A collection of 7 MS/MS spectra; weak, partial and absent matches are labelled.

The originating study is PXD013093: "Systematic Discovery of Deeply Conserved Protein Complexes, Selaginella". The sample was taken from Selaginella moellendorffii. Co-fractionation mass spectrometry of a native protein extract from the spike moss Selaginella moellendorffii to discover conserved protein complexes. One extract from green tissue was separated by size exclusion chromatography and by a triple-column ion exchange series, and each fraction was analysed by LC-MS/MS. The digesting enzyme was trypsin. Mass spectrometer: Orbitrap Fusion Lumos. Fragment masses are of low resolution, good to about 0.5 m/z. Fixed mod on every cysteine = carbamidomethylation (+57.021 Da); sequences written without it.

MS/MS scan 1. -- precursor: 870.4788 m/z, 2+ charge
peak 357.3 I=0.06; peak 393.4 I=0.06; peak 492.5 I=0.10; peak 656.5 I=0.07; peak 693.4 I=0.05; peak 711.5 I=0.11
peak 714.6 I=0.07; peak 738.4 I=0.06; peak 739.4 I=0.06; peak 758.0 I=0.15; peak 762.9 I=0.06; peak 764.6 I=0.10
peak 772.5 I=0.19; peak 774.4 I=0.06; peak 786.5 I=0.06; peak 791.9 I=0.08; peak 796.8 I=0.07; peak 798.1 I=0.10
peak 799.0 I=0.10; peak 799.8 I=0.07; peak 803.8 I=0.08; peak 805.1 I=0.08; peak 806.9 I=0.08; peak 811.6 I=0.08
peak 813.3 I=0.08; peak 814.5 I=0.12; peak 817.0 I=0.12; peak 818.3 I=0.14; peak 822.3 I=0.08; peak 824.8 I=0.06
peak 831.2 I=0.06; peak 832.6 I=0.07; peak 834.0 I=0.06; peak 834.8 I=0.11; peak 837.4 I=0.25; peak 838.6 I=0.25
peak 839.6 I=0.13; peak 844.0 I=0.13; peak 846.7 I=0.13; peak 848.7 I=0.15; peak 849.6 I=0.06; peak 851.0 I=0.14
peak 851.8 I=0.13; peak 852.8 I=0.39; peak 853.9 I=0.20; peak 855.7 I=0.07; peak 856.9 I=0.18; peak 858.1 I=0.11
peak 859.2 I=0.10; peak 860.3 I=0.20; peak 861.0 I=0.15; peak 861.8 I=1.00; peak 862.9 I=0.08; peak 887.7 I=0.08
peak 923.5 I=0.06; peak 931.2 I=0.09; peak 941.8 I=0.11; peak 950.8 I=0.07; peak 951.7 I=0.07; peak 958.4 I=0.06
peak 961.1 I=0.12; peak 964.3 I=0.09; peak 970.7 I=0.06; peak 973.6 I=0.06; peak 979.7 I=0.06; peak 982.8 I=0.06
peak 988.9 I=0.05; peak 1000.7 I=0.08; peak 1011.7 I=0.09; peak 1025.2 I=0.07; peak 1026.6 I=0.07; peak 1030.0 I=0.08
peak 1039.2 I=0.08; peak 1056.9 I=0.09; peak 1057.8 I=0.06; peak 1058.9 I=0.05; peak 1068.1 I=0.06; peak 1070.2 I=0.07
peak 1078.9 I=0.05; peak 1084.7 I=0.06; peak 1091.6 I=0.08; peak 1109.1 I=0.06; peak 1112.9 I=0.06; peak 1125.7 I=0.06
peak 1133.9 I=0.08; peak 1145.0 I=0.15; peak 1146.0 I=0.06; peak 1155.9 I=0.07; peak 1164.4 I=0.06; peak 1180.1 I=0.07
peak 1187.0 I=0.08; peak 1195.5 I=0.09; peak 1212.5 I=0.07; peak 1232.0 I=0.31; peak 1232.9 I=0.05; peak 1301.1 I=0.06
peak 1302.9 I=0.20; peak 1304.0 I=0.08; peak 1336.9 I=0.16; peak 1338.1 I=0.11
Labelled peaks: 492.5 = b5-NH3, 772.5 = y7, 861.8 = precursor-H2O++, 887.7 = y8, 950.8 = b10-H2O, 951.7 = b10-NH3, 982.8 = y9-H2O, 1000.7 = y9, 1145.0 = y11, 1146.0 = y11 13C, 1232.0 = y12, 1232.9 = y12 13C, 1302.9 = y13, 1304.0 = y13 13C
Peptide call: QPVIASSGLDSLSQPIK, fair

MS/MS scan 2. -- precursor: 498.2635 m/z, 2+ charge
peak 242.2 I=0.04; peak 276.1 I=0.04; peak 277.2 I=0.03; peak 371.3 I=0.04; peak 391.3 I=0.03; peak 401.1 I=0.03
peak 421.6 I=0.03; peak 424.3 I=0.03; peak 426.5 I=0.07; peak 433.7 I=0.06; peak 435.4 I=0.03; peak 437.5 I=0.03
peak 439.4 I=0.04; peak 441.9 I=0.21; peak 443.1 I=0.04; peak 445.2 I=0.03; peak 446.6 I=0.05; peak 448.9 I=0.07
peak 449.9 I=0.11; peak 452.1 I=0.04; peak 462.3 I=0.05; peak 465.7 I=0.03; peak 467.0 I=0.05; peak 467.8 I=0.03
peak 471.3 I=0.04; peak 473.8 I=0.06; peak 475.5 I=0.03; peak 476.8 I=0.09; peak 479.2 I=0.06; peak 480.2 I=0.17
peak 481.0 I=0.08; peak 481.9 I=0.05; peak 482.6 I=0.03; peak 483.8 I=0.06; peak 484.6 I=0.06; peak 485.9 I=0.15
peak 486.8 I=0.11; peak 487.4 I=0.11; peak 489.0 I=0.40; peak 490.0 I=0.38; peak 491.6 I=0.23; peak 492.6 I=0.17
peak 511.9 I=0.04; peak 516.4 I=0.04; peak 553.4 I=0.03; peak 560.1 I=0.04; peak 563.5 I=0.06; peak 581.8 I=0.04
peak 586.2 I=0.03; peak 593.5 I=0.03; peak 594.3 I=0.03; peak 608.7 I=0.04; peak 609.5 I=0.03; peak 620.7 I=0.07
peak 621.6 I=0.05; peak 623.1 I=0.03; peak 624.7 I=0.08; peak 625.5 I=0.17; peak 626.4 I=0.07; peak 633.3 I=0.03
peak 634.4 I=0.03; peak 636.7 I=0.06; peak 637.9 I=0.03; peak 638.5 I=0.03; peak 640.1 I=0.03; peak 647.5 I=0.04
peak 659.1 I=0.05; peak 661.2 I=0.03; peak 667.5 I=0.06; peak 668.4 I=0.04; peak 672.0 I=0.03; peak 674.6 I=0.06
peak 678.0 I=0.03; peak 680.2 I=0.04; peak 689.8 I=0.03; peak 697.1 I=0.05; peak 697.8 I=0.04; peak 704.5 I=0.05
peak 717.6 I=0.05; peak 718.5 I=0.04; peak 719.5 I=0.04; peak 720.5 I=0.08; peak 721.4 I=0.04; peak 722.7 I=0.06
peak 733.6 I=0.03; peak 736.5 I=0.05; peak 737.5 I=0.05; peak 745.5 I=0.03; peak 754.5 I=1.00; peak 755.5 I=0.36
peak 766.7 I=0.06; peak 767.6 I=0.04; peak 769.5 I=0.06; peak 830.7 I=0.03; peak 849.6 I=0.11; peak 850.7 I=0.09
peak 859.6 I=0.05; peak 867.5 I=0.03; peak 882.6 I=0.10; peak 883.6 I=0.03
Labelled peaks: 371.3 = b3, 439.4 = y3, 441.9 = y6++, 489.0 = precursor-H2O++, 625.5 = y4, 626.4 = y4 13C, 720.5 = b5, 721.4 = b5 13C, 754.5 = y5, 755.5 = y5 13C, 849.6 = b6, 882.6 = y6, 883.6 = y6 13C
Peptide call: IKEWYEK, fair

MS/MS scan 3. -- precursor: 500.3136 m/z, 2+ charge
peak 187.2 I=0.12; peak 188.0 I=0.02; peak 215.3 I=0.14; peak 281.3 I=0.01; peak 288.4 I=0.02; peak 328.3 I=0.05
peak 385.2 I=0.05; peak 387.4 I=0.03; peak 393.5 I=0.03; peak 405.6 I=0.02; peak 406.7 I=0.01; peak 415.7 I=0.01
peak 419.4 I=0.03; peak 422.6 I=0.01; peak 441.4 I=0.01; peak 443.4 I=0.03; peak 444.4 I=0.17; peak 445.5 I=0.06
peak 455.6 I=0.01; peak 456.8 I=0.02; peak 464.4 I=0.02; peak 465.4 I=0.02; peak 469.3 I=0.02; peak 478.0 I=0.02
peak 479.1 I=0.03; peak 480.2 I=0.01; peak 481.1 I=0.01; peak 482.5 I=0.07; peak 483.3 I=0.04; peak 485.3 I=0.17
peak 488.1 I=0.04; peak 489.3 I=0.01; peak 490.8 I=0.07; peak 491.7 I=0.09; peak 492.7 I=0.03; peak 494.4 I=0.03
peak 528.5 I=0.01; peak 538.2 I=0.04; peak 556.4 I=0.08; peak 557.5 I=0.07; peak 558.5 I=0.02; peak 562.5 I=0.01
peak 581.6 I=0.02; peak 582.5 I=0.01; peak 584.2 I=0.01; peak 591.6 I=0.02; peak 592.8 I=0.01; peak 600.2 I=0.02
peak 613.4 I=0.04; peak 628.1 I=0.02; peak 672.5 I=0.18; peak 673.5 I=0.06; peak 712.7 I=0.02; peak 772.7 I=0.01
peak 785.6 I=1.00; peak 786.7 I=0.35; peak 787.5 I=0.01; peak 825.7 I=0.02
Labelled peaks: nothing assigned
Peptide call: no peptide assigned

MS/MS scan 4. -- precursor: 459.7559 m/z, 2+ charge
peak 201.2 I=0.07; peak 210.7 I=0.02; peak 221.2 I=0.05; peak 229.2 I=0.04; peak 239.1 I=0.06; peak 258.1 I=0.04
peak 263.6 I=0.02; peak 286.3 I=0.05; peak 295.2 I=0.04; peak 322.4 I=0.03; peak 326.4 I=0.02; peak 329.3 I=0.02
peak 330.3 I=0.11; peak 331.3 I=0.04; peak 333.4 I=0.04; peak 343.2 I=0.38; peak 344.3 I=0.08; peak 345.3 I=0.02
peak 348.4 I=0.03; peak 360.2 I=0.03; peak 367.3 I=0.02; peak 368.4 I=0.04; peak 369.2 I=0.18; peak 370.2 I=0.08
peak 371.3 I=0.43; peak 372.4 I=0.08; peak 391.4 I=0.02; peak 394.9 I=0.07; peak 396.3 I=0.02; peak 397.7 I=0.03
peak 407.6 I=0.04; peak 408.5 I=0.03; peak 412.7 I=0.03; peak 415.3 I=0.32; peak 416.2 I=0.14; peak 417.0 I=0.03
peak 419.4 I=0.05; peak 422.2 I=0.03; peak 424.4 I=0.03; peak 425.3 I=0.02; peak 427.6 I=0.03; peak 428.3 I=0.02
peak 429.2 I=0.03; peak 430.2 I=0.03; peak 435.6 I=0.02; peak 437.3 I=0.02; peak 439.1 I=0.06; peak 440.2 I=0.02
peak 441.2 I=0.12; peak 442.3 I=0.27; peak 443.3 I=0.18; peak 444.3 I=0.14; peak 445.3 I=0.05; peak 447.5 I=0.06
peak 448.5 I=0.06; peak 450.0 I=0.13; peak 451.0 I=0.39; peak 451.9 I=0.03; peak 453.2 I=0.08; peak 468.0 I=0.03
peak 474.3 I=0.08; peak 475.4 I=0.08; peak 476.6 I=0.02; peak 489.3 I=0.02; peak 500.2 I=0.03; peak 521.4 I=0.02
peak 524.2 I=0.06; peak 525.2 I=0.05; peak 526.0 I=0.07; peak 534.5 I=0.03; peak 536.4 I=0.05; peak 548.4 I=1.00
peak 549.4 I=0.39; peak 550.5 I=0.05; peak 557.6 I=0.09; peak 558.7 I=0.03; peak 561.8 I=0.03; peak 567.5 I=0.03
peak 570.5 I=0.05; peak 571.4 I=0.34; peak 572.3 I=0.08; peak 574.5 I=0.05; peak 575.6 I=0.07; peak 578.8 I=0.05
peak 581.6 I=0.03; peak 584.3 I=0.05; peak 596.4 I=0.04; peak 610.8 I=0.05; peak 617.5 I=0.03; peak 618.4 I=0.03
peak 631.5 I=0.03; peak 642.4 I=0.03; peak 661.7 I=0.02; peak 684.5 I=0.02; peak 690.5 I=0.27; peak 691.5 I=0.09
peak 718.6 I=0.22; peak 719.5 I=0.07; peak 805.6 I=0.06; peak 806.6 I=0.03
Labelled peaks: 201.2 = b2, 258.1 = b3, 371.3 = b4, 372.4 = b4 13C, 451.0 = precursor-H2O++, 548.4 = y4, 549.4 = y4 13C, 718.6 = y6, 719.5 = y6 13C, 805.6 = y7, 806.6 = y7 13C
Peptide call: LSGIPEFR, tentative

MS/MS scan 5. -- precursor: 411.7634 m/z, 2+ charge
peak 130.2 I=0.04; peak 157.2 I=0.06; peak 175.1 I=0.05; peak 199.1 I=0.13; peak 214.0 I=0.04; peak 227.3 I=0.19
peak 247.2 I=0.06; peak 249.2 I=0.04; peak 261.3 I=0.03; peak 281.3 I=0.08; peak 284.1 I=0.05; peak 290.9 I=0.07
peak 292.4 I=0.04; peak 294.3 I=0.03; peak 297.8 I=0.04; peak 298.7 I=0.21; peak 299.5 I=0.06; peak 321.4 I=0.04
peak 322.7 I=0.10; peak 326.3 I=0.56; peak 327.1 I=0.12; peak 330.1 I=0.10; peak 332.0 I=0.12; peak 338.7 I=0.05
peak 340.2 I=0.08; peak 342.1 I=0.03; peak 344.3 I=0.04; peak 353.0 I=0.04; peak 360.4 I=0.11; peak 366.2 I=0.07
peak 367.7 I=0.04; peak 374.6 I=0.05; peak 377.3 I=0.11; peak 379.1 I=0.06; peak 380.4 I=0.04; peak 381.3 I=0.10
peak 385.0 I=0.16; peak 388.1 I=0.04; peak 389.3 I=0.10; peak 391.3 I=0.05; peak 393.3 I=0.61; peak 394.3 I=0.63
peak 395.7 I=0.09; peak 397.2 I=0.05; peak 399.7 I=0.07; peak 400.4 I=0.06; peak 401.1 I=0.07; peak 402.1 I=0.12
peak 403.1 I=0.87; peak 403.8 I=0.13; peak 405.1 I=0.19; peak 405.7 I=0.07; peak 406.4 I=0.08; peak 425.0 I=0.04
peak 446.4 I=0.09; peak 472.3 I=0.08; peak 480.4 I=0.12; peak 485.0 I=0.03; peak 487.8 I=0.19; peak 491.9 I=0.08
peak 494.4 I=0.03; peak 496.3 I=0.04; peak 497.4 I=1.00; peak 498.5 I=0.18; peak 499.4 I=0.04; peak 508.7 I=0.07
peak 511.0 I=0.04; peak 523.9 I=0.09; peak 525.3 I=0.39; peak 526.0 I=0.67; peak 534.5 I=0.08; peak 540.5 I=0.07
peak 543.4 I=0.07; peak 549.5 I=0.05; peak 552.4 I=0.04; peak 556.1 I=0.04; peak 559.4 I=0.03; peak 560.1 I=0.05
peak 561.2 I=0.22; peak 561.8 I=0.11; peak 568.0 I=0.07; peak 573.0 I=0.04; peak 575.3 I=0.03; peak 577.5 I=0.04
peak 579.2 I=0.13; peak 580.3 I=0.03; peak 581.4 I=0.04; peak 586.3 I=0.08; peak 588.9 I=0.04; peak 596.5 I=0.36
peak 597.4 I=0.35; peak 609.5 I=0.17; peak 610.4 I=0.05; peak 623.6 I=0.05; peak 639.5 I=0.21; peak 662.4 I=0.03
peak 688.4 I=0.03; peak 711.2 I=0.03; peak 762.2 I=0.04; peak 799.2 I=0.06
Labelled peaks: nothing assigned
Peptide call: unidentified

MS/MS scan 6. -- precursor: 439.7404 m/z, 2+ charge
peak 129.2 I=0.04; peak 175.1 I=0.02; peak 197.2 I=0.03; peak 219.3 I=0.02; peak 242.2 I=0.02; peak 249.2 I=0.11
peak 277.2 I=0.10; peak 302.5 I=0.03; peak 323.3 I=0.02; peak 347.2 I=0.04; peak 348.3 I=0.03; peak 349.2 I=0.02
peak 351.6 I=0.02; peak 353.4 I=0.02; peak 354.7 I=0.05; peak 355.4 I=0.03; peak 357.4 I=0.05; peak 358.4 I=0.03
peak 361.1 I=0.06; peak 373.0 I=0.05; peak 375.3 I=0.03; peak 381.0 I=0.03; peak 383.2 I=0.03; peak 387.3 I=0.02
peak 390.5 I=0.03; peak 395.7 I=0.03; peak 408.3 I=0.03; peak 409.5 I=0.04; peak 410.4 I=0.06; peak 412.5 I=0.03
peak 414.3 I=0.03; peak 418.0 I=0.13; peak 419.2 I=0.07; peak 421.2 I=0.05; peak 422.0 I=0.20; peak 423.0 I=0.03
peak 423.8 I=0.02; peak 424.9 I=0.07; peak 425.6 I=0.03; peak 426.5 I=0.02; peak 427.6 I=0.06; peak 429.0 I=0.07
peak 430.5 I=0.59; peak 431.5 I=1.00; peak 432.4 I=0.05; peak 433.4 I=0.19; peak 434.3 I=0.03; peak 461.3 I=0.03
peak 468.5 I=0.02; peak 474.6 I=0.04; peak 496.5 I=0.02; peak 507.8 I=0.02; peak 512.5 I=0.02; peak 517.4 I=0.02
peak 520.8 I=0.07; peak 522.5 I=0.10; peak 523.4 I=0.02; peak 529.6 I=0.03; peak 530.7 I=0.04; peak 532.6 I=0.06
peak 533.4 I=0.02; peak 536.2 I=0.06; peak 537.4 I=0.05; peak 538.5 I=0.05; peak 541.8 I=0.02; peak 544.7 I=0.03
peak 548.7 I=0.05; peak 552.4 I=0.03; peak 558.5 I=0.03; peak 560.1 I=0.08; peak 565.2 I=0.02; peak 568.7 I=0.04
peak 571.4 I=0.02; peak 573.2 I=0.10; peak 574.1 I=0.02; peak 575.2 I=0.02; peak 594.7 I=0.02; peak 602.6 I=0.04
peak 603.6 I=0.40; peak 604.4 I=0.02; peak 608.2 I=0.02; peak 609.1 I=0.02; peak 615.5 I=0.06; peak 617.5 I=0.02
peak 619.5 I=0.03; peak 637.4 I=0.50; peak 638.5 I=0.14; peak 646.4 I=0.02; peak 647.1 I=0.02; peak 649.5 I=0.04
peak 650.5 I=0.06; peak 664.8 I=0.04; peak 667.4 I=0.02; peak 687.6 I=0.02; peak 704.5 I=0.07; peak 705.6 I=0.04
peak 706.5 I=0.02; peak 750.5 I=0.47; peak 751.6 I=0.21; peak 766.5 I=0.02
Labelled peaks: 375.3 = y3, 430.5 = precursor-H2O++, 522.5 = y4, 523.4 = y4 13C, 637.4 = y5, 638.5 = y5 13C, 704.5 = b6, 705.6 = b6 13C, 750.5 = y6, 751.6 = y6 13C
Peptide call: KLDFAER, tentative

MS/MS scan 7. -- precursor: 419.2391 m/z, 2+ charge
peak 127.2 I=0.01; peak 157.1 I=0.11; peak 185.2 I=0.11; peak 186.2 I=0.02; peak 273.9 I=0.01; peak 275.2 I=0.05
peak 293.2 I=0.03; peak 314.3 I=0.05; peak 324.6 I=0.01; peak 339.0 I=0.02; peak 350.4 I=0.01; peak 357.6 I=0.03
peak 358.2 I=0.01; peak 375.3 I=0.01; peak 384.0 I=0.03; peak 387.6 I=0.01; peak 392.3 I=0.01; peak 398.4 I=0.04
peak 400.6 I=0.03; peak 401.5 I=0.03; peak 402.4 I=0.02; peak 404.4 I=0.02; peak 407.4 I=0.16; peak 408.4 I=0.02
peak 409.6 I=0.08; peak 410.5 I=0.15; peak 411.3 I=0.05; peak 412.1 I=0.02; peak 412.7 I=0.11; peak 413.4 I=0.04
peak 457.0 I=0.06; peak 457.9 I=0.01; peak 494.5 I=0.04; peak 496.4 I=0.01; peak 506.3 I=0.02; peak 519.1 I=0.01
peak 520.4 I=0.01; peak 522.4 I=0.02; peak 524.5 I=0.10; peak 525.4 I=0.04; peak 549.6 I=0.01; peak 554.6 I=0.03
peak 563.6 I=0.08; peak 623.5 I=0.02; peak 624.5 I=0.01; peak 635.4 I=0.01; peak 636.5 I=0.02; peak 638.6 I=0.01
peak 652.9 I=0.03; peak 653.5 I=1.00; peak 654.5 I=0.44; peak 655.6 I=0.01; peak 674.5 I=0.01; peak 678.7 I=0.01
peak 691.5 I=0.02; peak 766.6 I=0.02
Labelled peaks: 157.1 = a2, 185.2 = b2, 314.3 = b3, 384.0 = y6++, 410.5 = precursor-H2O++, 411.3 = y3, 412.1 = y3 13C, 524.5 = y4, 525.4 = y4 13C, 653.5 = y5, 654.5 = y5 13C
Peptide call: AIEIYTK, fair